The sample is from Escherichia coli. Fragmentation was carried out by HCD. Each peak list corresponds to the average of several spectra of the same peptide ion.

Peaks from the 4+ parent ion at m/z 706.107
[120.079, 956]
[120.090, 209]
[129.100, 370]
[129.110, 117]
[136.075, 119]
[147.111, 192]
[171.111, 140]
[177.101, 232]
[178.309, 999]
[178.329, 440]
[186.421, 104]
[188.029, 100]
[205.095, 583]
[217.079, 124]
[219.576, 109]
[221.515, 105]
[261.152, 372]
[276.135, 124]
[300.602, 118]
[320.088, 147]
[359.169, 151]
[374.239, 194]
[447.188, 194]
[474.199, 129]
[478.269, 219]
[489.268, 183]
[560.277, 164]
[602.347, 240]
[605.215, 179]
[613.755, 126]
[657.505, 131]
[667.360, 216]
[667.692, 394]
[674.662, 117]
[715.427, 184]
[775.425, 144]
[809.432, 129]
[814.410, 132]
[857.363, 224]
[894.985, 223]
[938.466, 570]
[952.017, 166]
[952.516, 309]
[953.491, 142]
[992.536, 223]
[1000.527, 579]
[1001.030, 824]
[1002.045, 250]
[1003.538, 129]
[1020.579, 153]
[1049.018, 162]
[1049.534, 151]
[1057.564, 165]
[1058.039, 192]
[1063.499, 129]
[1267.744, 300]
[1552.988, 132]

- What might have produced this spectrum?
  1) FGATDCINPNDYDKPIKDVLLDINK: 99%

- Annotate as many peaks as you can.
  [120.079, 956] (F immonium)
[120.090, 209] (?)
[129.100, 370] (y1-H2O)
[129.110, 117] (?)
[136.075, 119] (Y immonium)
[147.111, 192] (y1)
[171.111, 140] (?)
[177.101, 232] (a2)
[178.309, 999] (?)
[178.329, 440] (?)
[186.421, 104] (?)
[188.029, 100] (?)
[205.095, 583] (b2)
[217.079, 124] (internal TD)
[219.576, 109] (?)
[221.515, 105] (?)
[261.152, 372] (y2)
[276.135, 124] (b3)
[300.602, 118] (?)
[320.088, 147] (internal TDC)
[359.169, 151] (b4-H2O)
[374.239, 194] (y3)
[447.188, 194] (?)
[474.199, 129] (b5-H2O)
[478.269, 219] (?)
[489.268, 183] (y4)
[560.277, 164] (?)
[602.347, 240] (y5)
[605.215, 179] (internal PNDYD)
[613.755, 126] (?)
[657.505, 131] (?)
[667.360, 216] (y17 3+)
[667.692, 394] (y17 3+ isotope)
[674.662, 117] (?)
[715.427, 184] (y6)
[775.425, 144] (?)
[809.432, 129] (?)
[814.410, 132] (?)
[857.363, 224] (?)
[894.985, 223] (y15 2+)
[938.466, 570] (?)
[952.017, 166] (y16 2+)
[952.516, 309] (y16 2+ isotope)
[953.491, 142] (?)
[992.536, 223] (?)
[1000.527, 579] (y17 2+)
[1001.030, 824] (y17 2+ isotope)
[1002.045, 250] (?)
[1003.538, 129] (?)
[1020.579, 153] (?)
[1049.018, 162] (y18-NH3 2+)
[1049.534, 151] (y18-NH3 2+ isotope)
[1057.564, 165] (y18 2+)
[1058.039, 192] (?)
[1063.499, 129] (?)
[1267.744, 300] (y11)
[1552.988, 132] (?)

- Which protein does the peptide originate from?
  S-(hydroxymethyl)glutathione dehydrogenase (frmA, P25437), residues 230 to 254.

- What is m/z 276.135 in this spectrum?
  What appears at m/z 276.135 is b3, namely the first 3 residues (FGA), charge 1+.